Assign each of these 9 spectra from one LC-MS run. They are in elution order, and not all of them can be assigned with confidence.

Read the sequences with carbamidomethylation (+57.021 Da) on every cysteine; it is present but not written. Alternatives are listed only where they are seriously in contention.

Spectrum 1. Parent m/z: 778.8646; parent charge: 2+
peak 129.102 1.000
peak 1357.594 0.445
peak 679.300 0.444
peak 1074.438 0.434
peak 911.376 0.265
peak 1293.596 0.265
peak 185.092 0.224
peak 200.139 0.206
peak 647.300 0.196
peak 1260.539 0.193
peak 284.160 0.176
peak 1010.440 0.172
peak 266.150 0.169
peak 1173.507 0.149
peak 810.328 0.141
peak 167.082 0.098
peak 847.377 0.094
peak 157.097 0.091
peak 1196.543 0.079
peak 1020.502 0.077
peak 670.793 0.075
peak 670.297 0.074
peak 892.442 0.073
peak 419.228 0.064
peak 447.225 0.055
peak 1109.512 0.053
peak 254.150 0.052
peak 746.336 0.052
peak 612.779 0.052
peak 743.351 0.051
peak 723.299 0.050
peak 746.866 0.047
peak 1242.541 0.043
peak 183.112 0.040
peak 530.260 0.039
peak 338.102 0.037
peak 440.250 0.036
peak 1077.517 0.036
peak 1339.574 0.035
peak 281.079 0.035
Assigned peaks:
- y2, 281.079
- y3, 338.102
- y6, 723.299
- y7, 810.328
- y8, 911.376
- y9, 1074.438
- y10, 1173.507
- y11, 1260.539
- y12, 1357.594
- y12 2+, 679.300
- y13 2+, 743.351
- b2, 200.139
- y7-CH4SO, 746.336
- y8-CH4SO, 847.377
- y9-CH4SO, 1010.440
- y10-CH4SO, 1109.512
- y11-CH4SO, 1196.543
- y11-H2O, 1242.541
- y12-CH4SO, 1293.596
- y12-H2O, 1339.574
- y12-CH4SO 2+, 647.300
- y12-H2O 2+, 670.297
- y12-NH3 2+, 670.793
- b2-NH3, 183.112
- parent-CH4SO 2+, 746.866
- int PS-CO, 157.097
- int PS-H2O, 167.082
- int PS, 185.092
- int PSV-H2O, 266.150
- int PSV, 284.160
- int PSVY, 447.225
ID: AKPSVYTSK[Methyl]DQGM[Oxidation]D (prob. 55%); AKPSVYTSKD[Methyl]QGM[Oxidation]D (prob. 35%)

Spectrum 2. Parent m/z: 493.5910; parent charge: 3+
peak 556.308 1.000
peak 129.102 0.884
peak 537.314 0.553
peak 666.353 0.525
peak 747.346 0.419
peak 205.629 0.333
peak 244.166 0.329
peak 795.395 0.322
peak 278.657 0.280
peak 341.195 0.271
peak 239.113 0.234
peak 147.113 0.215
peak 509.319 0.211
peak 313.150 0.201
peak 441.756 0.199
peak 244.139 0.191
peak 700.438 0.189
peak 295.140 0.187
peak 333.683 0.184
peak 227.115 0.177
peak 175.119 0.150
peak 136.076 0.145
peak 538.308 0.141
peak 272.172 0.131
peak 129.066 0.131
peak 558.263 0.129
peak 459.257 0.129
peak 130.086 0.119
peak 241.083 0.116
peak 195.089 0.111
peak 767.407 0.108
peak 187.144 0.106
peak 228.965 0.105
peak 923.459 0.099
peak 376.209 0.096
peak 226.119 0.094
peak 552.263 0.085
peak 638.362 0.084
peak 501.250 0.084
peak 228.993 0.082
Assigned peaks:
- y1, 147.113
- y2, 244.166
- y4, 459.257
- y5, 556.308
- y5 2+, 278.657
- b2, 244.139
- b3, 341.195
- b5, 537.314
- b6, 666.353
- b6 2+, 333.683
- b7, 795.395
- b8, 923.459
- y1-H2O, 129.102
- y1-NH3, 130.086
- y5-H2O, 538.308
- b2-NH3, 227.115
- a5, 509.319
- a6, 638.362
- a7, 767.407
- int QP, 226.119
- int QPS-H2O, 295.140
- int QPS, 313.150
- int PPVEE, 552.263
ID: SRPPVEEQPSQPK (prob. 99%)

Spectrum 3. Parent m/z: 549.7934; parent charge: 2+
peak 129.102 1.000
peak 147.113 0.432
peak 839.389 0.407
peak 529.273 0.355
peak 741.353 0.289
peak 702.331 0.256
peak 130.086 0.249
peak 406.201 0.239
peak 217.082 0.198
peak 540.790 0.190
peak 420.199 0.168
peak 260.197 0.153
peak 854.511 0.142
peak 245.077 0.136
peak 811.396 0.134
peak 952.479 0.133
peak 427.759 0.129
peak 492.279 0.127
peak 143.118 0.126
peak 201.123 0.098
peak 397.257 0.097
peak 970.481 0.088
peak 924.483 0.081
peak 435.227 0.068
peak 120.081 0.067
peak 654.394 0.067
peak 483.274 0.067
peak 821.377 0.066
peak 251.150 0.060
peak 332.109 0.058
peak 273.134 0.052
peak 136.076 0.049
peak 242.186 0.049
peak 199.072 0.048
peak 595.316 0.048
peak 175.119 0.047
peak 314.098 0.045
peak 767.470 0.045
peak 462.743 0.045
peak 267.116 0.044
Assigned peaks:
- y1, 147.113
- y2, 260.197
- y3, 397.257
- y5, 654.394
- y7, 854.511
- y7 2+, 427.759
- y8 2+, 492.279
- b2, 245.077
- b3, 332.109
- b6, 702.331
- b7, 839.389
- b7 2+, 420.199
- b8, 952.479
- y1-H2O, 129.102
- y1-NH3, 130.086
- y2-H2O, 242.186
- y8-H2O 2+, 483.274
- b3-H2O, 314.098
- b7-H2O, 821.377
- a2, 217.082
- a7, 811.396
- a8, 924.483
- parent-H2O 2+, 540.790
- int SL, 201.123
- int HL, 251.150
ID: DESLK[Methyl]DHLK (prob. 55%); DESLKD[Methyl]HLK (prob. 35%)

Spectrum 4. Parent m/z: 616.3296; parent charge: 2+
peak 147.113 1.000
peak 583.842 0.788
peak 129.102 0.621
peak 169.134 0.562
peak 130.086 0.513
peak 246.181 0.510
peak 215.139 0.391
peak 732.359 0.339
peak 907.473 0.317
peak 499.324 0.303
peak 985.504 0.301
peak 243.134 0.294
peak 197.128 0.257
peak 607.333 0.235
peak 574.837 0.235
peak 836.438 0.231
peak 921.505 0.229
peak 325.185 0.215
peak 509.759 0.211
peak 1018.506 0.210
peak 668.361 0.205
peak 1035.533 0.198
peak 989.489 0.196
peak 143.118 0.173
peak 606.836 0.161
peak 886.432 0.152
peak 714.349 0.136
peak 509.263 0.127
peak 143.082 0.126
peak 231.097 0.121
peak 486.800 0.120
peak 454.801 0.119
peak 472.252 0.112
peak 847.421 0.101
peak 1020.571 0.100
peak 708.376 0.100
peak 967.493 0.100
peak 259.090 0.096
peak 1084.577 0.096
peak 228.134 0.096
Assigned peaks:
- y1, 147.113
- y4, 472.252
- y6, 708.376
- y8, 836.438
- y9, 907.473
- y10, 1035.533
- b2, 197.128
- b3, 325.185
- y1-H2O, 129.102
- y1-NH3, 130.086
- y10-NH3, 1018.506
- y10-H2O 2+, 509.263
- y10-NH3 2+, 509.759
- a2, 169.134
- int VQ, 228.134
ID: PVQAGAHVSHTK (prob. 99%)

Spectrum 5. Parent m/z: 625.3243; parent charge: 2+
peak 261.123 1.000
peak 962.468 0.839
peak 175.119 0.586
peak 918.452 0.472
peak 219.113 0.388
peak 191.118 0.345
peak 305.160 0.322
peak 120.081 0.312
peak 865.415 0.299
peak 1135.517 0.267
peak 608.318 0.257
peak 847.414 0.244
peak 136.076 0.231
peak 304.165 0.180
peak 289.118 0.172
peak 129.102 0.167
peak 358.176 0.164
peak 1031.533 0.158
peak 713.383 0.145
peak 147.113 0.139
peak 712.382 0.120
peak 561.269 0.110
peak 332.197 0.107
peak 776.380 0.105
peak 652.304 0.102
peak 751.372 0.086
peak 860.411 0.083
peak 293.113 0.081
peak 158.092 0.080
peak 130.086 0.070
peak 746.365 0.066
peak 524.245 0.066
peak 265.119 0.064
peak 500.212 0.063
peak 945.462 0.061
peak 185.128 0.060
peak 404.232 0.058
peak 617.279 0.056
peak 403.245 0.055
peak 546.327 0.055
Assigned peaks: nothing assigned
ID: no confident match

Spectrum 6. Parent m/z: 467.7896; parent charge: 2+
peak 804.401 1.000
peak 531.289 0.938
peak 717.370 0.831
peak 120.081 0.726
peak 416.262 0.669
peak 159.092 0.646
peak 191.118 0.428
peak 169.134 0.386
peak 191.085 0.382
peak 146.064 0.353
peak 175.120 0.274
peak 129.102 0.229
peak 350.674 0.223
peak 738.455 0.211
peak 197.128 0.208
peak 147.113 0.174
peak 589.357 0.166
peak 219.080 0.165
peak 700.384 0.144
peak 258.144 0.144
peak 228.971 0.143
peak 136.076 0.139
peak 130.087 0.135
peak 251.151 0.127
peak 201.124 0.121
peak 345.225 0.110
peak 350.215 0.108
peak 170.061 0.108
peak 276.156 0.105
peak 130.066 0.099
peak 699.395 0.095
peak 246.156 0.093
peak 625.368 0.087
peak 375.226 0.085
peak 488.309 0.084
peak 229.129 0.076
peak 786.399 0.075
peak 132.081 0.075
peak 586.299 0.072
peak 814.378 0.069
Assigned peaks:
- y1, 147.113
- y2, 276.156
- y3, 375.226
- y4, 488.309
- y5, 625.368
- y6, 738.455
- b2, 197.128
- y1-H2O, 129.102
- y1-NH3, 130.087
- y2-H2O, 258.144
- a2, 169.134
ID: PVIHLVEK (prob. 95%)

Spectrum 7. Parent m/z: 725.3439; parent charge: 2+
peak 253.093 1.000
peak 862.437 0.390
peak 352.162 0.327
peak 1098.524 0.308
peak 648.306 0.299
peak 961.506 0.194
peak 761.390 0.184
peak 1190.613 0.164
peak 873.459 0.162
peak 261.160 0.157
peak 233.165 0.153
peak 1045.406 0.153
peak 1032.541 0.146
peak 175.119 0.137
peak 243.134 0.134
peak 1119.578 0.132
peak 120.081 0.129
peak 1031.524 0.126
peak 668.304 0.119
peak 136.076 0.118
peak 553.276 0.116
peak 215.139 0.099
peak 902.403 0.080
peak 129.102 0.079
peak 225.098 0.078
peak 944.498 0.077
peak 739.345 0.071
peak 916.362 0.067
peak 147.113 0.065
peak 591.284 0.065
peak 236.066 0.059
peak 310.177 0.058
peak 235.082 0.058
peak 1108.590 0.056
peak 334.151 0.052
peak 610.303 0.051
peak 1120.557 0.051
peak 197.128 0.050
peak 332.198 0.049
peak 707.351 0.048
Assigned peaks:
- y1, 147.113
- y2, 310.177
- y4, 553.276
- y5, 668.304
- y6, 739.345
- y7, 902.403
- y9, 1098.524
- b2, 253.093
- b3, 352.162
- y1-H2O, 129.102
- b2-H2O, 235.082
- b3-H2O, 334.151
- a2, 225.098
- int VP, 197.128
- imm(Y), 136.076
ID: DHVPVYAN[Deamidated]GWYK (prob. 99%)

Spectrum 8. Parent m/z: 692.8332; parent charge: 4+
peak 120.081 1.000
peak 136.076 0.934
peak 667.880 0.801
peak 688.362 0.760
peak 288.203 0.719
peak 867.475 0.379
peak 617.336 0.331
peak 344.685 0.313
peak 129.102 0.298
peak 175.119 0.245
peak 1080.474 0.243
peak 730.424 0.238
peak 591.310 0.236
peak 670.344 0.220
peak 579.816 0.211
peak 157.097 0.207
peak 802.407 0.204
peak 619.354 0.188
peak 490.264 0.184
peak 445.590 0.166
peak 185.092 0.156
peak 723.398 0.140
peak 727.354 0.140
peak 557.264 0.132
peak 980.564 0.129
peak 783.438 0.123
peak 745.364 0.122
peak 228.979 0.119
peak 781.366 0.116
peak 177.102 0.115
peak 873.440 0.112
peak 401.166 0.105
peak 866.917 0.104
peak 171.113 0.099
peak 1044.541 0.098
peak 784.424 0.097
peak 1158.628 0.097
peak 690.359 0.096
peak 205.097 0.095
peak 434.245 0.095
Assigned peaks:
- y1, 175.119
- y2, 288.203
- y4, 490.264
- y5, 591.310
- y6, 688.362
- y6 2+, 344.685
- y7, 802.407
- y8, 873.440
- y13 2+, 727.354
- b2, 185.092
- b5, 557.264
- b6, 670.344
- a2, 157.097
- int EEAA, 401.166
- imm(Y), 136.076
ID: SPDEKLIEEAAEKAMSYANPTSDIR at M+3 (prob. 90%)

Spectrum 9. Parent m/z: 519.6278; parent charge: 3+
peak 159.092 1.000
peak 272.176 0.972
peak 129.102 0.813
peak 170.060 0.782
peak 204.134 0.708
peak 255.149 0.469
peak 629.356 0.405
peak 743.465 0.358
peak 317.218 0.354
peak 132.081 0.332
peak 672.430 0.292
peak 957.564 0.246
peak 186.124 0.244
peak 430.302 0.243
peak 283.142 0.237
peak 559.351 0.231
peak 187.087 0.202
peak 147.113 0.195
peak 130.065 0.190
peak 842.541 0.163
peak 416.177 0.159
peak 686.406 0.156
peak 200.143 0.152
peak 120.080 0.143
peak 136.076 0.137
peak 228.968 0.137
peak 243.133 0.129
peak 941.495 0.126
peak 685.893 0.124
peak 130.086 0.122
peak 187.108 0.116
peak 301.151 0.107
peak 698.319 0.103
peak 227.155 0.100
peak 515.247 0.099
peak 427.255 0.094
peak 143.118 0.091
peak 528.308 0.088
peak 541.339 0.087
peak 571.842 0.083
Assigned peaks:
- y1, 147.113
- y2, 204.134
- y3, 317.218
- y4, 430.302
- y6, 672.430
- y7, 743.465
- y8, 842.541
- y9, 957.564
- y11 2+, 571.842
- y12 2+, 629.356
- y13 2+, 685.893
- y1-H2O, 129.102
- y1-NH3, 130.086
- y2-H2O, 186.124
- y2-NH3, 187.108
- y5-H2O, 541.339
- b6-NH3, 698.319
- a2, 272.176
- int LE, 243.133
- int N[Deamidated]GK, 301.151
- int N[Deamidated]GKD, 416.177
- int ALEL, 427.255
- imm(W), 159.092
ID: WIN[Deamidated]GKDVALELLGK (prob. 90%)

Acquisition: Digested with trypsin. Instrument and fragmentation method: Orbitrap Exploris 480, HCD.